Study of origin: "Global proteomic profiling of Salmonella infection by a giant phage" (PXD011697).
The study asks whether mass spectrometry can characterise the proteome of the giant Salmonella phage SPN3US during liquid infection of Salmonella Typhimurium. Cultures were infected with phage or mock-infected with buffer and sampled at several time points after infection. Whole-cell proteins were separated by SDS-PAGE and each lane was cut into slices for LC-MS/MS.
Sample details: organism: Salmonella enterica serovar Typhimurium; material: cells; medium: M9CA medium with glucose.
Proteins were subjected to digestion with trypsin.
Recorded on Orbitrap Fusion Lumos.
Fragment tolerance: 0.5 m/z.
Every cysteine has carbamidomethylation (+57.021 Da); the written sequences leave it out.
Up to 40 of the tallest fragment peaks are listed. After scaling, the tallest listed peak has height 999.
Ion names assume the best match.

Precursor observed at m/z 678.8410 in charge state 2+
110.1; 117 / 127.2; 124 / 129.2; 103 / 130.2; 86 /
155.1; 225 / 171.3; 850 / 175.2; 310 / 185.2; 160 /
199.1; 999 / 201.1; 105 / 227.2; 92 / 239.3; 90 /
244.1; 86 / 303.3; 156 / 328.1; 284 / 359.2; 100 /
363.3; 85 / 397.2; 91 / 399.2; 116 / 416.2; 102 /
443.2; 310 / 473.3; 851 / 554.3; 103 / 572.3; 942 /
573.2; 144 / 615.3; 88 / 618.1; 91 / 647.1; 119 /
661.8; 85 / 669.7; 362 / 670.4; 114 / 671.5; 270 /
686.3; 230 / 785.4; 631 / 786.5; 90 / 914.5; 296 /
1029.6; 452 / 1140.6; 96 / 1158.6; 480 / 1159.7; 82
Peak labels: 199.1 is b2, 572.3 is y5 or b5, 473.3 is y4, 171.3 is a2, 785.4 is y7, 1158.6 is y10, 1029.6 is y9, 669.7 is prec-H2O(2+), 175.2 is y1, 443.2 is b4, 914.5 is y8, 328.1 is b3, 671.5 is y6, 686.3 is b6, 303.3 is y2, 399.2 is y3-NH3, 554.3 is b5-H2O or y5-H2O, 416.2 is y3, 1140.6 is y10-H2O, 786.5 is y7 13C, 615.3 is y11(2+), 1159.7 is y10 13C
Best hit: [Delta:H(2)C(2)]-TAEDENVVGLQR
Conf.: 80%
Other candidates: none in contention
Observed mass: 1355.667 Da